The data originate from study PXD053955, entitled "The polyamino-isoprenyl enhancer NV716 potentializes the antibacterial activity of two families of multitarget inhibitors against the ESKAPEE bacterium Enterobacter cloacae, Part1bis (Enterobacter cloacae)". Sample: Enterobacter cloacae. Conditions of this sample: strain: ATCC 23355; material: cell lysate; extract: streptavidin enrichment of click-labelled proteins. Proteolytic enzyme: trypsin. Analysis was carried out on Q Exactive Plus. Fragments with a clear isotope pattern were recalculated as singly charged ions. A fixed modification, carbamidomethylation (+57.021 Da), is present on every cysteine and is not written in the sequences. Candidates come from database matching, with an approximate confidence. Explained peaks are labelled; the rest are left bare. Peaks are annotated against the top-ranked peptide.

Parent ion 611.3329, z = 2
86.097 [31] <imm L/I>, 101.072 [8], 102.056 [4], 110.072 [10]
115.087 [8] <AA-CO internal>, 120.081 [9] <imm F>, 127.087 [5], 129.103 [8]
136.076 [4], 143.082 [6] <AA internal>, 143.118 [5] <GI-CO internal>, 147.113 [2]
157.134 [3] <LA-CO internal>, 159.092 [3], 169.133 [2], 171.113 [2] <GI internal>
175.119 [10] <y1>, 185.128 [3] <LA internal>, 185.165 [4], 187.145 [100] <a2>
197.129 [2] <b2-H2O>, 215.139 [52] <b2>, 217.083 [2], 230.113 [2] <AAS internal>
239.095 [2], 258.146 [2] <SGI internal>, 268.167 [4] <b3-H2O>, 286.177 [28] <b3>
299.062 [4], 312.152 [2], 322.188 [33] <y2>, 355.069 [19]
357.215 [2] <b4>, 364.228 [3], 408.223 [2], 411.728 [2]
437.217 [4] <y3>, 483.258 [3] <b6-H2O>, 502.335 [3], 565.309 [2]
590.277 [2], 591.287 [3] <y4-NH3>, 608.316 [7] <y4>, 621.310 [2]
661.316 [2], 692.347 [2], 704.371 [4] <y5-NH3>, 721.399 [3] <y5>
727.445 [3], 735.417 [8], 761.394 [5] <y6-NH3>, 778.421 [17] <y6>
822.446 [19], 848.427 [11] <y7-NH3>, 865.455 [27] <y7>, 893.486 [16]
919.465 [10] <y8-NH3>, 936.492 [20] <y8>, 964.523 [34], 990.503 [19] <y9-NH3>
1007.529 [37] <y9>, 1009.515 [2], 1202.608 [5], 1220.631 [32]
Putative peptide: TLAASGIK[Carbamyl]DFR (strong, 90%)
Chemical formula: C53H88N16O17
Calculated monoisotopic mass: 1220.6513 Da
Cleavages seen: 9 of 10
Neutral mass: 1220.651 Da
Order not shown by the fragments: T1-L2